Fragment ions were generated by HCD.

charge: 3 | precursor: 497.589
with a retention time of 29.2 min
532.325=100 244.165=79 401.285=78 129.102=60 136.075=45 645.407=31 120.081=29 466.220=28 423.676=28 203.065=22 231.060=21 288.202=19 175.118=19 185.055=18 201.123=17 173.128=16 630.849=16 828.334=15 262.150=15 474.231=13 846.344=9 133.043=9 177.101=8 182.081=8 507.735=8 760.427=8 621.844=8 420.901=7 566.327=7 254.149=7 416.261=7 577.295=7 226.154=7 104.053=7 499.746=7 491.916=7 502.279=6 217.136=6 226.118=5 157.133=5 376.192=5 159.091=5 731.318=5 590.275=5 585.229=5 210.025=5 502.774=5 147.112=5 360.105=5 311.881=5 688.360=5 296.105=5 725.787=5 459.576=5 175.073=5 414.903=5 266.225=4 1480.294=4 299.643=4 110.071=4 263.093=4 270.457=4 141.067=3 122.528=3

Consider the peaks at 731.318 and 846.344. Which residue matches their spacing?
The peaks are 115.026 apart, matching aspartate (D) with residue mass 115.027.

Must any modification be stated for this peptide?
Nope.

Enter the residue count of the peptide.
Residue count: 12.

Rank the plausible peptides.
#1 DDEKDKDIMLIR 0.99

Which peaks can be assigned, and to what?
y1 (175.118); y2 (288.202); y3 (401.285); y4 (532.325); y5 (645.407); y8(2+) (502.279); y9(2+) (566.327); y10(2+) (630.849); y10(3+) (420.901); y11(2+) (688.360); b2 (231.060); b3 (360.105); b6 (731.318); b7 (846.344); b7(2+) (423.676); y10-H2O(2+) (621.844); b7-H2O (828.334); a2 (203.065); parent-NH3(3+) (491.916); Imm-M (104.053)